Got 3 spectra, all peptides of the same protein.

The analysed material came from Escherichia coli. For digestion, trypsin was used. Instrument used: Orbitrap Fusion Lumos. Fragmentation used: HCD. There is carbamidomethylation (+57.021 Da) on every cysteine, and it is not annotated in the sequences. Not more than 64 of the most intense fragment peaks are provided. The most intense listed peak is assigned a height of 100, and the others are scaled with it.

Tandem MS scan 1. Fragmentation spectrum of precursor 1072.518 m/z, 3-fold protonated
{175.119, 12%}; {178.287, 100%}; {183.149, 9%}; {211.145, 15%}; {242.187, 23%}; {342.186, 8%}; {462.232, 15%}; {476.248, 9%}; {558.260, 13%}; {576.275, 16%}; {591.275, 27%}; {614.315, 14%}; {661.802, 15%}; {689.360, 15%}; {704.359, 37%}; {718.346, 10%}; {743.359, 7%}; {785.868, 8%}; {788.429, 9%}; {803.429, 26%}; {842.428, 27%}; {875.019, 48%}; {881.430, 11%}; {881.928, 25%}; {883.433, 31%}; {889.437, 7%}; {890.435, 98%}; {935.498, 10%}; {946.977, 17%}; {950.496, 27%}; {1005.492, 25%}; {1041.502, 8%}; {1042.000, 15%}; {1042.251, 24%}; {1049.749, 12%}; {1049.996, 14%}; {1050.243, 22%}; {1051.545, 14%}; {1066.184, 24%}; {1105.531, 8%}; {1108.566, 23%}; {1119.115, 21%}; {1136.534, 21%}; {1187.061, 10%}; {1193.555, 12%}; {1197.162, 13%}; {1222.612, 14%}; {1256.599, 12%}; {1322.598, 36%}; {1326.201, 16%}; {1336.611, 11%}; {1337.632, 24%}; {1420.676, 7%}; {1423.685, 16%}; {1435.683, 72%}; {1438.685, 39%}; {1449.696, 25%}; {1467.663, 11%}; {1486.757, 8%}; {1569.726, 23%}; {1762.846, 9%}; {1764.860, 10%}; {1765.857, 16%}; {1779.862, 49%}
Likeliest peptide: DIKEQEVYMGEIPLM[Oxidation]TDNGTFVINGTER
Match confidence: high, 99%
Annotation: y1 (175.12), y4 (462.23), y5 (576.28), y6 (689.36), y7 (788.43), y8 (935.50), y13 (1423.69), y14++ (785.87), b5 (614.32), b6 (743.36), b7 (842.43), b8 (1005.49), b9 (1136.53), b10 (1193.56), b11 (1322.60), b11++ (661.80), b12 (1435.68), b12++ (718.35), y5-H2O (558.26), y16-H2O (1762.85), y16-H2O++ (881.93)

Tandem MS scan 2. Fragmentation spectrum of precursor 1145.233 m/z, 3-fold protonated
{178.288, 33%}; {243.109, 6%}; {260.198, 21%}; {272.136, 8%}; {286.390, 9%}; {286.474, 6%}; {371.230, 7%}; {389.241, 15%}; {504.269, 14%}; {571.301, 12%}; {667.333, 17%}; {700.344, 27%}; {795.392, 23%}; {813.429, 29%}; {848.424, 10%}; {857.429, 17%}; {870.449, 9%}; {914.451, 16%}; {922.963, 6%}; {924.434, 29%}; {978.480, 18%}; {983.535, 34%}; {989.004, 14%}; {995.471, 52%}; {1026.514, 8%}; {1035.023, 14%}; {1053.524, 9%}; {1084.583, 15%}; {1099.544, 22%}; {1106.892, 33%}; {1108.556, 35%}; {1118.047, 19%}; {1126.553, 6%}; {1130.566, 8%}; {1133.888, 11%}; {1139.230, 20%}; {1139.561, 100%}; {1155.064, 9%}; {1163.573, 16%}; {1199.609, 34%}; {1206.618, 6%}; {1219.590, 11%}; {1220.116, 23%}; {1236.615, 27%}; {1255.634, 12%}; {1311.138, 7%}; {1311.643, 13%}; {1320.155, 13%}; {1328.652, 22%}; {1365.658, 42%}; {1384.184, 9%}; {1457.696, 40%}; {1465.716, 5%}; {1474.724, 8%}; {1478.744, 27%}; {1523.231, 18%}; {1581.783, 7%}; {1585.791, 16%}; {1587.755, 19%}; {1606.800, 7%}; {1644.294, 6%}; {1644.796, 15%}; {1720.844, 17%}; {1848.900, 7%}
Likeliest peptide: DRWLELGLTDEEKQNQLEQLAEQYDELK
Match confidence: high, 99%
Annotation: y2 (260.20), y3 (389.24), y4 (504.27), y5 (667.33), y6 (795.39), y7 (924.43), y8 (995.47), y9 (1108.56), y10 (1236.62), y11 (1365.66), y12 (1478.74), y13 (1606.80), y14 (1720.84), y15 (1848.90), y16++ (989.00), y17++ (1053.52), y18++ (1118.05), y22++ (1311.14), y26++ (1581.78), y27+++ (1106.89), b2 (272.14), b4 (571.30), b5 (700.34), b6 (813.43), b7 (870.45), b8 (983.54), b9 (1084.58), b10 (1199.61), b11 (1328.65), b12 (1457.70), b13 (1585.79), b14++ (857.43), b15++ (914.45), b16++ (978.48), b17++ (1035.02), b18++ (1099.54), b19++ (1163.57), b20++ (1220.12), b21++ (1255.63), b22++ (1320.16), b23++ (1384.18), b24++ (1465.72), b25++ (1523.23), b26++ (1587.76), b27++ (1644.29), y3-H2O (371.23), y10-NH3 (1219.59), b14-H2O++ (848.42), b17-NH3++ (1026.51), b19-NH3++ (1155.06), precursor-H2O+++ (1139.23), precursor-NH3+++ (1139.56), int QN (243.11), y22++ M+1 (1311.64), b27++ M+1 (1644.80)

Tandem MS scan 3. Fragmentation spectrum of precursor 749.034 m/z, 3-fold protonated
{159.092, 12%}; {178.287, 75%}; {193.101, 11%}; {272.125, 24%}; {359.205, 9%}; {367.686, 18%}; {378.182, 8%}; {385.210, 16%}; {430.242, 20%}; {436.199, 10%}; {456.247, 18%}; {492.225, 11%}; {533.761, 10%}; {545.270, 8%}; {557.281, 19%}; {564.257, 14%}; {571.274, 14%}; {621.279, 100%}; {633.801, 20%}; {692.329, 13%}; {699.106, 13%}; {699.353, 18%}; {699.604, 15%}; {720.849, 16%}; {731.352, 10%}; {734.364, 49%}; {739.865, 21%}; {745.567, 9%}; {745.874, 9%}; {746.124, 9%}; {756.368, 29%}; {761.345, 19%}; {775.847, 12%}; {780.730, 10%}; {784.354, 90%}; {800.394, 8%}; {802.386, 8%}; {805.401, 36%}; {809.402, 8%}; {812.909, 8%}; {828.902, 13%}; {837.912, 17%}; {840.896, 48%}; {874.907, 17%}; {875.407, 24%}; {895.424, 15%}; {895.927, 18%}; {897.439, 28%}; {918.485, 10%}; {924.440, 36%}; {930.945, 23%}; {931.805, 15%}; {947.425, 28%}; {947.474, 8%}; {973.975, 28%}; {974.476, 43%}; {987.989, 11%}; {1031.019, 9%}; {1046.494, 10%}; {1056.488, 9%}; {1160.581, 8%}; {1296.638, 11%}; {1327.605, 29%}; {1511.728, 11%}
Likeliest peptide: GDVLADGPSTDLGELALGQNM[Oxidation]R
Match confidence: high, 99%
Annotation: y3 (436.20), y4 (564.26), y5 (621.28), y6 (734.36), y6++ (367.69), y7 (805.40), y8 (918.49), y15++ (809.40), y16++ (837.91), y17++ (895.42), y18++ (930.95), b3 (272.13), b4 (385.21), b5 (456.25), b6 (571.27), b14 (1327.61), b16 (1511.73), y5-CH4SO (557.28), y15-H2O++ (800.39), y16-H2O++ (828.90), y17++ M+1 (895.93)

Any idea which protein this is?
DNA-directed RNA polymerase subunit beta (rpoB, P0A8V4).

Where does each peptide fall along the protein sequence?
DIKEQEVYMGEIPLMTDNGTFVINGTER (116-143), GDVLADGPSTDLGELALGQNMR (780-801), DRWLELGLTDEEKQNQLEQLAEQYDELK (995-1022).

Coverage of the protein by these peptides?
6%, that is 78 of 1342 residues.